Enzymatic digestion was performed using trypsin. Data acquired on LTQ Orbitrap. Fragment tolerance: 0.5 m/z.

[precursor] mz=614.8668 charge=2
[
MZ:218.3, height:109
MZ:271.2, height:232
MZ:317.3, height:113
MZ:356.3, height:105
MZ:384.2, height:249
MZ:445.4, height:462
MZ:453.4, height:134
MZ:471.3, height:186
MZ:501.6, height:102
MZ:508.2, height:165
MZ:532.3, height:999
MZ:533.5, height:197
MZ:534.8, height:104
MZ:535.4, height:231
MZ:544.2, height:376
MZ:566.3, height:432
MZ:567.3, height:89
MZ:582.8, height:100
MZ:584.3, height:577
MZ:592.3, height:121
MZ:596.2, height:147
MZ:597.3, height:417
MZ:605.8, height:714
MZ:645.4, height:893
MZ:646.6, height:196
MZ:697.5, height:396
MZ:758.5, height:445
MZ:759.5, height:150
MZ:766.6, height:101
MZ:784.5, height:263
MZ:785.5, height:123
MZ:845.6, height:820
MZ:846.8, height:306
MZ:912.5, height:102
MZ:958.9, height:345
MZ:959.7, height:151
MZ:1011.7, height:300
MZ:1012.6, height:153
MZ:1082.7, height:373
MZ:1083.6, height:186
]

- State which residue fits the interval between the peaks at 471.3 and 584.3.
  The gap amounts to 113.0; the matching residue is leucine or isoleucine (L/I) at residue mass 113.1.

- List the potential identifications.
  AAQISLISQVAK (secure)

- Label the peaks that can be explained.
  y(5) = 532.3; y(6) = 645.4; y(8) = 845.6; precursor-H2O^2 = 605.8; b(6) = 584.3; y(4) = 445.4; y(7) = 758.5; b(7) = 697.5; y(10)^2 = 544.2; b(11) = 1082.7; b(10) = 1011.7; b(8) = 784.5; b(4) = 384.2; b(3) = 271.2; y(5) M+1 = 533.5; y(6) M+1 = 646.6; b(11) M+1 = 1083.6; b(5) = 471.3; b(10) M+1 = 1012.6; y(7) M+1 = 759.5; b(5)-H2O = 453.4; b(8) M+1 = 785.5; y(3) = 317.3; y(2) = 218.3; a(4) = 356.3; b(9) = 912.5

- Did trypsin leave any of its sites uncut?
  Count: 0.

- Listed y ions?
  y2, y3, y4, y5, y6, y7, y8 and y10.